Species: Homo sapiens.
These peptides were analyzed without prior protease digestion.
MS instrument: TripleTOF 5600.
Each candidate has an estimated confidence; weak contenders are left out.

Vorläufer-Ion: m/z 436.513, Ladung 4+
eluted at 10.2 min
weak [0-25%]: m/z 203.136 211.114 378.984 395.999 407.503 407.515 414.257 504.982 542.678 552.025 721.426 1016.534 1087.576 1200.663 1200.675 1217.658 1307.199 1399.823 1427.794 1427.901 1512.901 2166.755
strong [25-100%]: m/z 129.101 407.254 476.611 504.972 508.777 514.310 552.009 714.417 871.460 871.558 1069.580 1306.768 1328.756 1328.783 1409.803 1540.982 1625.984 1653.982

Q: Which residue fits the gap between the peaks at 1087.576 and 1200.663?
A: Observed difference: 113.087. Matching residue: leucine or isoleucine (L/I). Residue mass: 113.084.

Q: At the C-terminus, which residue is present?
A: A (alanine).

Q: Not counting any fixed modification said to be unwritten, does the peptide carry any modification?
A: No modification to report.

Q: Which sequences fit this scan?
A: ARNFERNKAIKVIIA
Estimated confidence: 98%

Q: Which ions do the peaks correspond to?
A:
m/z 203.136: y2
m/z 211.114: b2-NH3
m/z 476.611: b12 3+
m/z 508.777: b8 2+
m/z 514.310: b13 3+
m/z 552.009: b14 3+
m/z 714.417: b12 2+
m/z 1016.534: b8
m/z 1069.580: b9-H2O
m/z 1087.576: b9
m/z 1200.663: b10
m/z 1328.756: b11
m/z 1399.823: a12
m/z 1409.803: b12-H2O
m/z 1427.794: b12
m/z 1625.984: a14
m/z 1653.982: b14

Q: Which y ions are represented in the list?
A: y2.